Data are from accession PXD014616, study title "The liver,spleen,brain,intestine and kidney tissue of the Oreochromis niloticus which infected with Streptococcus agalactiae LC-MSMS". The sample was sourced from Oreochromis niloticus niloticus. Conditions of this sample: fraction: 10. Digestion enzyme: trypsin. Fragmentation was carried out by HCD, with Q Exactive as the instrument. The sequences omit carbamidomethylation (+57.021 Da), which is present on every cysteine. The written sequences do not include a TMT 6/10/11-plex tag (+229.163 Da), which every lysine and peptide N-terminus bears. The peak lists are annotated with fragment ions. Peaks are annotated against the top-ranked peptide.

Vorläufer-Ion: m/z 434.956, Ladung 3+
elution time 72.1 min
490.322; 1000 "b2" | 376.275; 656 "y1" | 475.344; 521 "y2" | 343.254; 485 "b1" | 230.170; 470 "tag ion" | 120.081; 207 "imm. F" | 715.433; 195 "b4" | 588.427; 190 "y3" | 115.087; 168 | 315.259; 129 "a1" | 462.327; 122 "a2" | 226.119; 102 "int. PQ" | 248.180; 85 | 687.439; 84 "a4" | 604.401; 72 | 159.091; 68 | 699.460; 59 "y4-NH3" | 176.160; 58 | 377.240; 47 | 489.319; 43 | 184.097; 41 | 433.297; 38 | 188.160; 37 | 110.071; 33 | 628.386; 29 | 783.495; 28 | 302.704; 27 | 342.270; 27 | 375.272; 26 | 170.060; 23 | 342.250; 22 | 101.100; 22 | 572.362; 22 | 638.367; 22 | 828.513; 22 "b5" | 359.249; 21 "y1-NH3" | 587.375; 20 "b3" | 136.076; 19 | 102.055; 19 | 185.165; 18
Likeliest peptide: LFPQLVK 98%
Molecular formula: C58[13C]8H109N11[15N]2O13
Explained intensity: 81%
Cleavages seen: 6 of 6
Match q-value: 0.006
Protein: Fructose-bisphosphate aldolase (ALDOB, A0A669CWB8)
Location: 148-154
Species: Oreochromis niloticus
Neutral mass: 1301.846 Da
Order taken from the database: none